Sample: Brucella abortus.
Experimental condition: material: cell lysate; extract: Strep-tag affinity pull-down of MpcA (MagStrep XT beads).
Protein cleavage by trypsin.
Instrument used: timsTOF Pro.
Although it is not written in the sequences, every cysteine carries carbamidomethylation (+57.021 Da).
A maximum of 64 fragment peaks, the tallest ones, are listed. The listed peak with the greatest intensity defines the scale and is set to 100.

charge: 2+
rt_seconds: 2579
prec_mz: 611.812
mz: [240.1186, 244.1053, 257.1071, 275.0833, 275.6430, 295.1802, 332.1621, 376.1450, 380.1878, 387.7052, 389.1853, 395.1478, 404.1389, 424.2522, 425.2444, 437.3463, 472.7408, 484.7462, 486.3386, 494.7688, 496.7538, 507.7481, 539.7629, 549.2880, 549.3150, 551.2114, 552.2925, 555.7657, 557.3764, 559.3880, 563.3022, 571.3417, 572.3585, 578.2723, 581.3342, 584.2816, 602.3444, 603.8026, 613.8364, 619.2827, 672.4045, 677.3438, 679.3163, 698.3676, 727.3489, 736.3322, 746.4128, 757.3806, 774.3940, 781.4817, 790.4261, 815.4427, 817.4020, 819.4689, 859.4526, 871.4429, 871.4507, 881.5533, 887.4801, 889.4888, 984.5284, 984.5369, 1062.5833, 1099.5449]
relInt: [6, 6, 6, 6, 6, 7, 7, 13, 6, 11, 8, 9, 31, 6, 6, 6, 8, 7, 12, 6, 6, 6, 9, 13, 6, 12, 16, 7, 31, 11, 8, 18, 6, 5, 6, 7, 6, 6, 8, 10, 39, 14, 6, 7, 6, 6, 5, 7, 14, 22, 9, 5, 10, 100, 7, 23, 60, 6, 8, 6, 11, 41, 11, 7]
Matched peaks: 486.3386 -> y4+; 557.3764 -> y5+; 672.4045 -> y6+; 819.4689 -> y7+; 1062.5833 -> y9+; 404.1389 -> b3+; 551.2114 -> b4+; 494.7688 -> y8-NH3++; 376.1450 -> a3+
Candidate peptides:
  CGWFDAVIVR (confidence 90%)
PTMs: only the fixed ones
Elemental formula: C56H83N15O14S
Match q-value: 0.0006
Species: Brucella abortus
Measured neutral mass: 1221.609 Da
Order taken from the database: G2-W3, V7-R10